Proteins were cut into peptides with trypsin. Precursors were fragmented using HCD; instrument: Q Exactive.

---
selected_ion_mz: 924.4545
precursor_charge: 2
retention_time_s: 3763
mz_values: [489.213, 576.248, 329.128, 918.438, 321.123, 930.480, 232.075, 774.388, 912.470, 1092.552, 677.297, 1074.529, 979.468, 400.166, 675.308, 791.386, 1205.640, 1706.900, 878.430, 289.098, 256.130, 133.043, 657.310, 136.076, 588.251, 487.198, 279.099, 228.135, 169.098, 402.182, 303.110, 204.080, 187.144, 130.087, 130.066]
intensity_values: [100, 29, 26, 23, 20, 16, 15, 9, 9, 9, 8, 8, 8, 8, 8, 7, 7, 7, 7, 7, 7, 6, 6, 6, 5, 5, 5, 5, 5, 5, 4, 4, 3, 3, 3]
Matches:
1. TTAC[Carbamidomethyl]QIVGVAGLTSPAC[Carbamidomethyl]AA (0.90)
Chemical formula: C76H130N22O27S2; Calculated mass: 1846.8917 Da; Error: +1.5 ppm; Cleavages seen: 7 of 18; Neutral mass: 1846.894 Da; Residues the ladder does not order: T1-I6, G8-V9, A10-L12, P15-A16, C17-A19
Assigned peaks:
ion	m/z
y3	321.123
y5	489.213
y6	576.248
y7	677.297
y10	918.438
y12	1074.529
b6	675.308
b7	774.388
b9	930.480
b3-H2O	256.130
b6-H2O	657.310
b9-H2O	912.470
int(PA)	169.098
int(AC[Carbamidomethyl]-CO)	204.080
int(GVA)	228.135
int(AC[Carbamidomethyl])	232.075
int(C[Carbamidomethyl]Q)	289.098
int(PAC[Carbamidomethyl])	329.128
int(PAC[Carbamidomethyl]A)	400.166
int(C[Carbamidomethyl]QI)	402.182
immonium C(cam)	133.043